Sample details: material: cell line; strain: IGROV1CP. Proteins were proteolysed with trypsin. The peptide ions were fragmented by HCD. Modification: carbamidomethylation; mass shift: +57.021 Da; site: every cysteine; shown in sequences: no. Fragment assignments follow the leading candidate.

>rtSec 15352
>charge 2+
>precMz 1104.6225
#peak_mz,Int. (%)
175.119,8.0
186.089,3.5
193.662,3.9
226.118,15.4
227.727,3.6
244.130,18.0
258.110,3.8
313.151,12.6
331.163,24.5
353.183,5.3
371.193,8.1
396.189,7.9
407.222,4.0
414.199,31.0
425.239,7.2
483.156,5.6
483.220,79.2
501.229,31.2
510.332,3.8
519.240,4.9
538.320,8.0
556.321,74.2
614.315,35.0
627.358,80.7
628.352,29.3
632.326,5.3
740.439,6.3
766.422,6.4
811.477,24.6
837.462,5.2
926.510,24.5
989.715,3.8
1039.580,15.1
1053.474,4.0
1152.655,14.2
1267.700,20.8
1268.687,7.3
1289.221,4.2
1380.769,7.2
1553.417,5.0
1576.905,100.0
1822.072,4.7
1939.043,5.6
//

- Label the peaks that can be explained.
  175.12 y1, 186.09 int(NA), 226.12 b2-H2O, 244.13 b2, 313.15 b3-H2O, 331.16 b3, 371.19 int(DAIA), 414.20 b4-H2O, 425.24 int(PVLD), 501.23 b5-H2O, 519.24 b5, 538.32 int(PVLDL), 556.32 y5, 614.32 b6-H2O, 627.36 y6, 632.33 b6, 740.44 y7, 811.48 y8, 926.51 y9, 1039.58 y10, 1152.66 y11, 1267.70 y12, 1380.77 y13, 1576.91 y15

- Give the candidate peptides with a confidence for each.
  [Carbamyl]-SISTSLPVLDLIDAIAPNAVR (prob. 99%)